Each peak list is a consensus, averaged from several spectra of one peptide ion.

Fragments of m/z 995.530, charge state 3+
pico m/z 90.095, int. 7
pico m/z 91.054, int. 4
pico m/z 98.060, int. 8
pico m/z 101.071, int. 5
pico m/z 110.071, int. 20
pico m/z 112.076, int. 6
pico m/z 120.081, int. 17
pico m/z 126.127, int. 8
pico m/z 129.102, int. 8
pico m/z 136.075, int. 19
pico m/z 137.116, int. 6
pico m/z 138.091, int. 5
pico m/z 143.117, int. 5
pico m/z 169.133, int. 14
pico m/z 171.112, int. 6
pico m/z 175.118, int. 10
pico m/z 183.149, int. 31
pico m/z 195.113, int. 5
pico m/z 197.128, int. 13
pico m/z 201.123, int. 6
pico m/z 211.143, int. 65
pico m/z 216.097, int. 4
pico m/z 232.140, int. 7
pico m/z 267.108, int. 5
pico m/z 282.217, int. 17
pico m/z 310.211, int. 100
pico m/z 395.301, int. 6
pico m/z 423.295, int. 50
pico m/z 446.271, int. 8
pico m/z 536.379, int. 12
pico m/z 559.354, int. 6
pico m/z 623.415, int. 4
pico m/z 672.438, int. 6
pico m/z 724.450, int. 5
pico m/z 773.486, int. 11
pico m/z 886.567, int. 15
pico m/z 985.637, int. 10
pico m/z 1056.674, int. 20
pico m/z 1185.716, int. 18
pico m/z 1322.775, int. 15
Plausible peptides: {"IGVILS[Acetyl]GC[Carbamidomethyl]GVYDGSEIHEAVLTLLAISR": 0.90}
Theoretical neutral mass: 2983.5689 Da
Matched intensity: 29%
Cleavages seen: 11 of 27
Protein's organism: Escherichia coli
Order not fixed by the main ion series: I1-G2, V3-I16, A25-S27
Ions assigned: 175.118 y1 | 446.271 y4 | 559.354 y5 | 672.438 y6 | 773.486 y7 | 886.567 y8 | 985.637 y9 | 1056.674 y10 | 1185.716 y11 | 1322.775 y12 | 171.112 b2 | 143.117 a2 | 110.071 imm(H) | 136.075 imm(Y)

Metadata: This one is from Escherichia coli. Fragmented using HCD.